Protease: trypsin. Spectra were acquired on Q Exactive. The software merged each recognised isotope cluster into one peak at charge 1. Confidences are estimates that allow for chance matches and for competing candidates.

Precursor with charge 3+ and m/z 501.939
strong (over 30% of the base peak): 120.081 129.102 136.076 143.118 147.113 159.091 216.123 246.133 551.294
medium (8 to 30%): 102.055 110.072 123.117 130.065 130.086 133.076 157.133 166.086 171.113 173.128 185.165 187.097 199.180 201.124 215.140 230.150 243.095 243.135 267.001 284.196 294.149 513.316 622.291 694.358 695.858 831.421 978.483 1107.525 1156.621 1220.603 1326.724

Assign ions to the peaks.
F immonium: 120.081
y(1)-H2O: 129.102
a(2): 143.118
y(1): 147.113
W immonium: 159.091
b(2): 171.113
y(1)-NH3: 130.086
y(9): 1220.603
H immonium: 110.072
E immonium: 102.055
y(2): 294.149
y(11)^2+: 695.858
y(5): 694.358
b(3): 284.196
y(11)-CH4SO: 1326.724
y(7): 978.483
y(8): 1107.525
y(6): 831.421
y(2)-CH4SO: 230.150

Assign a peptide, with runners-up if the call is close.
LGLLEFHTLWM[Oxidation]K - 0.99